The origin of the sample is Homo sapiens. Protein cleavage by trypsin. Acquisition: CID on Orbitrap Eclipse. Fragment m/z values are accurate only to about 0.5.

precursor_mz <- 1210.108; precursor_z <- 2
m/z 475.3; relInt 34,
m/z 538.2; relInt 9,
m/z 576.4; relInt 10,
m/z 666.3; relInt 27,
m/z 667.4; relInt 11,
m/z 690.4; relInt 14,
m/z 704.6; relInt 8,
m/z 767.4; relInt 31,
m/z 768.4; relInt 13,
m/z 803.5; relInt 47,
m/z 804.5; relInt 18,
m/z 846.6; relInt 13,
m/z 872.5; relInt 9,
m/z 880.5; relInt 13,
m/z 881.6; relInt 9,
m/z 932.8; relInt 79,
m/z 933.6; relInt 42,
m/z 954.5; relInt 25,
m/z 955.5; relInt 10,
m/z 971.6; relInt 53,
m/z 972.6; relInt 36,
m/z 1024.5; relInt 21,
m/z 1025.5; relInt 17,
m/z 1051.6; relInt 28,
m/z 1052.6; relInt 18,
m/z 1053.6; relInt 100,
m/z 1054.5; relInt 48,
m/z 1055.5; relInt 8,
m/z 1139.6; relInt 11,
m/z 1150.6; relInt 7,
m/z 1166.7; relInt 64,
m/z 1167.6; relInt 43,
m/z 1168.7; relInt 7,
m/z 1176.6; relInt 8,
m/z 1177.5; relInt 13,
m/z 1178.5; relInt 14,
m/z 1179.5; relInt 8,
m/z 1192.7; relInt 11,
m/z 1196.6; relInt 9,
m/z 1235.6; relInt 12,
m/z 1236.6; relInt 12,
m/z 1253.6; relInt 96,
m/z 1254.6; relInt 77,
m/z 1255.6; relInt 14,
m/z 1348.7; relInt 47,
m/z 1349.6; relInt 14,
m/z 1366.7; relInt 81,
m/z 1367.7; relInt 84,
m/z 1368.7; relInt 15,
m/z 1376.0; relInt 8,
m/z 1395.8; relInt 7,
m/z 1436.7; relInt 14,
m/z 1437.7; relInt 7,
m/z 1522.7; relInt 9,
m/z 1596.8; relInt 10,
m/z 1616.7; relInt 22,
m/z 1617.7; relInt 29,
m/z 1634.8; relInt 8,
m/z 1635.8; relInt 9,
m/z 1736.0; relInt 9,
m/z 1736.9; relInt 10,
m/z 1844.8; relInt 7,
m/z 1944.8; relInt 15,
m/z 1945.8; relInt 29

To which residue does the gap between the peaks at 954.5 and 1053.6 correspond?
A difference of 99.1 is observed; it matches valine (V), residue mass 99.1.

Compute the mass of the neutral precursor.
Computed: 2418.201 Da. Method: (m/z − 1.00728) × 2.

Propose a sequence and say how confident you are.
  (+304.21)-GITNLC(+47.98)VIGGDGSLTGADTFR (90%)

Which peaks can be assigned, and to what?
mz,ion
475.3,b2
538.2,y4
576.4,b3
666.3,y6
667.4,y6 M+1
690.4,b4
767.4,y7
768.4,y7 M+1
803.5,b5
804.5,b5 M+1
880.5,y8
881.6,y8 M+1
954.5,b6
955.5,b6 M+1
1024.5,y10
1053.6,b7
1054.5,b7 M+1
1139.6,y11
1166.7,b8
1167.6,b8 M+1
1178.5,y12-H2O
1196.6,y12
1235.6,y13-H2O
1236.6,y13-NH3
1253.6,y13
1254.6,y13 M+1
1366.7,y14
1395.8,b11
1522.7,b13-NH3
1616.7,y16
1634.8,b14-H2O
1635.8,b14-NH3
1736.0,b15-H2O
1944.8,y19